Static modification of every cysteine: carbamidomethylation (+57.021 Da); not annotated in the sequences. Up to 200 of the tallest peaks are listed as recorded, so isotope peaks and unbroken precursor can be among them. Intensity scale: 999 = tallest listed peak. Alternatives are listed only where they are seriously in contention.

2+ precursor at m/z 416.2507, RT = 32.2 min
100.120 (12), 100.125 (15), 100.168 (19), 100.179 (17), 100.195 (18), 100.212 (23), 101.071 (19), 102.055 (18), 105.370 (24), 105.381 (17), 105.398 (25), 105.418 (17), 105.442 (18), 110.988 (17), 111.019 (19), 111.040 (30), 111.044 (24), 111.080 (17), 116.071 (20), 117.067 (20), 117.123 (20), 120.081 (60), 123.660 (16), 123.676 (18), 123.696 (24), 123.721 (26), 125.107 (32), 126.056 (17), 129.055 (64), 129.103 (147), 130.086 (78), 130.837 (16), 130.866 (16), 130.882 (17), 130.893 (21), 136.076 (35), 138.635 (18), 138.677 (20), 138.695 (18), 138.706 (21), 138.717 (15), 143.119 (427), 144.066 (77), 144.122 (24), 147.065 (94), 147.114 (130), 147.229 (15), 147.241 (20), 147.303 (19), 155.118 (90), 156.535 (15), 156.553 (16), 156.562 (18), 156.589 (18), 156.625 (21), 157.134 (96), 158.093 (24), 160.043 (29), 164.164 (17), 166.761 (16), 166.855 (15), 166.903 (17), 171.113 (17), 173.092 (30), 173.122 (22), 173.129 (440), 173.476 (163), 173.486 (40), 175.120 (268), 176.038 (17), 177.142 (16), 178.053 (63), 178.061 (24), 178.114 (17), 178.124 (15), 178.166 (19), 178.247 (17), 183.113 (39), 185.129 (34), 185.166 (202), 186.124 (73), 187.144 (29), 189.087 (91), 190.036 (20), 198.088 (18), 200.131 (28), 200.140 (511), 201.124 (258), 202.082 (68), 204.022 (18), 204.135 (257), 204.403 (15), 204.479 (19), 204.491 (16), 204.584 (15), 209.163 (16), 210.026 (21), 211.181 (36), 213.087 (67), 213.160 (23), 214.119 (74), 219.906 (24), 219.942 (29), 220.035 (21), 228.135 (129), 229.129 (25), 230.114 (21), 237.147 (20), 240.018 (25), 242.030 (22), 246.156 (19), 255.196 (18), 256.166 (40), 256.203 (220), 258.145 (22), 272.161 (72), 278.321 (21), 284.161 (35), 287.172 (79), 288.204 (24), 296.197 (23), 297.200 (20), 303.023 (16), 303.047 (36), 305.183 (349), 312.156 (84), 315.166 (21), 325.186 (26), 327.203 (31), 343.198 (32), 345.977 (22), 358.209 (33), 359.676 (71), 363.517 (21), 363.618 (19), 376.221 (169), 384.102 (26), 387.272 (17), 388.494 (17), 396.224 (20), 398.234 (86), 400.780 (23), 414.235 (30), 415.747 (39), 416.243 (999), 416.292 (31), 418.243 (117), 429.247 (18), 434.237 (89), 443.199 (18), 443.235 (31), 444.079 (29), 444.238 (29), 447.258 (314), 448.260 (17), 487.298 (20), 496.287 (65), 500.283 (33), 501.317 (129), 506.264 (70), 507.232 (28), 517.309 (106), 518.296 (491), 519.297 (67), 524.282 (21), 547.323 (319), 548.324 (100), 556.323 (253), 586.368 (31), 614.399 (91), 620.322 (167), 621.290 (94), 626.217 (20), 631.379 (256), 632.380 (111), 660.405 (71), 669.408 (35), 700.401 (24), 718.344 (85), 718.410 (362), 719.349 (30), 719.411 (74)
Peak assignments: 147.11 y1+, 204.14 y2+, 305.18 y3+, 376.22 y4+, 447.26 y5+, 518.30 y6+, 631.38 y7+, 718.41 y8+, 201.12 b2+, 129.10 y1-H2O+, 130.09 y1-NH3+, 186.12 y2-H2O+, 287.17 y3-H2O+, 358.21 y4-H2O+, 429.25 y5-H2O+, 500.28 y6-H2O+, 700.40 y8-H2O+, 183.11 b2-H2O+, 296.20 b3-H2O+, 173.13 a2+, 214.12 internal AAA, 230.11 internal ATG, 256.17 internal LAA, 272.16 internal SLA, 315.17 internal AAAT, 327.20 internal LAAA, 343.20 internal SLAA, 448.26 y5+ isotope, 519.30 y6+ isotope, 632.38 y7+ isotope, 719.41 y8+ isotope
First choice: LSLAAATGK (99%)
Modified residues: none
Molecular formula: C36H66N10O12
Calculated monoisotopic mass: 830.4862 Da
Precursor mass error: +0.8 ppm
Share of listed intensity explained: 33%
Cleavages seen: 8 of 8
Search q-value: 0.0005
Species: Nitratidesulfovibrio vulgaris

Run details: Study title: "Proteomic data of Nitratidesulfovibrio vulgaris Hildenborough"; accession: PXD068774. Sample organism: Nitratidesulfovibrio vulgaris str. Hildenborough. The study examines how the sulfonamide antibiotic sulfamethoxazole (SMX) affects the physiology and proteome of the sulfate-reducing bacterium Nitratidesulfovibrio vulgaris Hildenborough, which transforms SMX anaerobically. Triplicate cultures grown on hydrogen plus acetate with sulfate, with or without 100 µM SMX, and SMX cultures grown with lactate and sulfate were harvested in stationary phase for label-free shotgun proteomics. Sample details: strain: Hildenborough DSM 644; material: whole cell pellet; treatment: no sulfamethoxazole; dose: 0 µM; medium: hydrogen, acetate, sulfate; time: day 31, late stationary phase; extract: tryptic digest of crude extract. The peptides result from digestion with trypsin. Note that the data were acquired on Orbitrap Fusion with HCD fragmentation.